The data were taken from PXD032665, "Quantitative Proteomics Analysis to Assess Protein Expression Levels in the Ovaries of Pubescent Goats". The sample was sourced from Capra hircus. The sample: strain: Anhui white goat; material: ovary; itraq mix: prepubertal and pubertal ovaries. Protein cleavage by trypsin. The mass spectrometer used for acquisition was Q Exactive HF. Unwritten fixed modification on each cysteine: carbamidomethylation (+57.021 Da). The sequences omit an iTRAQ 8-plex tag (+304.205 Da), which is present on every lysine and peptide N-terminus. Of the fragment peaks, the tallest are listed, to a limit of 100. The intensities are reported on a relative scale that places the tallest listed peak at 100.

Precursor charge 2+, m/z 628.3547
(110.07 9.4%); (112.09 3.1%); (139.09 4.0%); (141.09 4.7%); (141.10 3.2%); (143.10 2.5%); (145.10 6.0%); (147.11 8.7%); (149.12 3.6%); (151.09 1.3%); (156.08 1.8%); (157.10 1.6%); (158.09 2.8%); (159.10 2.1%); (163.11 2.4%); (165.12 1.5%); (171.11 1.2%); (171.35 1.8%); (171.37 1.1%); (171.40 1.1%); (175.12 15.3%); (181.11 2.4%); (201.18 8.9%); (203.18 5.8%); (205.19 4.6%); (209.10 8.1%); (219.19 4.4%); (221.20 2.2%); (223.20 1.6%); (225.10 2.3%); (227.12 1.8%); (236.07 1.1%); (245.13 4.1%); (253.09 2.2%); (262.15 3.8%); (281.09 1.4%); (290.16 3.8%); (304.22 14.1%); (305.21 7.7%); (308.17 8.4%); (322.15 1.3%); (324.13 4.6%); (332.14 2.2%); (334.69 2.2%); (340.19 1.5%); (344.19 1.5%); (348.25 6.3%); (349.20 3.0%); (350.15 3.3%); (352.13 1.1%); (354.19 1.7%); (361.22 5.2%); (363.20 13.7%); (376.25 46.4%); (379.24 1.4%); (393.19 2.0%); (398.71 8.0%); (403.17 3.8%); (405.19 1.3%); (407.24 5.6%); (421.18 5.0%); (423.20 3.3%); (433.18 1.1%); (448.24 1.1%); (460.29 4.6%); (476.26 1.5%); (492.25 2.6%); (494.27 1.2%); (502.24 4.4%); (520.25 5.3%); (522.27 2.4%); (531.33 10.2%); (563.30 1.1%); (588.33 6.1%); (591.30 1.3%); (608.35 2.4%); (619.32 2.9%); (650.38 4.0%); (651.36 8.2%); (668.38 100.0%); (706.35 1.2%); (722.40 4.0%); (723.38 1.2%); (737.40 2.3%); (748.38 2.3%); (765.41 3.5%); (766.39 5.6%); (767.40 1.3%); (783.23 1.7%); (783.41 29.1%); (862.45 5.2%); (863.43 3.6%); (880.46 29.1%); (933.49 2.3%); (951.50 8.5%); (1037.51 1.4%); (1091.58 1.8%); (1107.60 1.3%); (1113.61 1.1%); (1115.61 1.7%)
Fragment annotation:
- 668.38: y_6
- 376.25: b_1
- 880.46: y_8
- 783.41: y_7
- 175.12: y_1
- 363.20: b_4²⁺
- 531.33: y_5
- 110.07: immonium H
- 308.17: internal HAV
- 651.36: y_6-NH3
- 209.10: internal HA
- 398.71: b_5²⁺
- 348.25: a_1
- 588.33: b_3
- 407.24: internal HAVV
- 766.39: y_7-NH3
- 520.25: internal PN(deam)HAV
- 361.22: y_3
- 862.45: y_8-H2O
- 421.18: internal PN(deam)HA
- 324.13: internal N(deam)HA
- 460.29: y_4
- 245.13: y_2-NH3
- 650.38: y_6-H2O
- 262.15: y_2
- 863.43: y_8-NH3
- 765.41: y_7-H2O
- 423.20: internal N(deam)HAV
- 350.15: internal PN(deam)H
- 112.09: immonium R-NH3
- 158.09: y_1-NH3
- 181.11: internal HA-CO
- 225.10: internal N(deam)H-CO
- 334.69: y_6²⁺
- 253.09: internal N(deam)H
- 354.19: b_4-H2O²⁺
- 344.19: y_3-NH3
- 171.11: internal AV
- 448.24: b_6²⁺
Match: APN(deam)HAVVSR (firm)
Chemical formula: C47[13C]7H90N17[15N]O16
Matched intensity: 69%
Bonds covered: 8 of 8
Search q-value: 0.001
Observed mass: 1254.695 Da
Order not shown by the fragments: none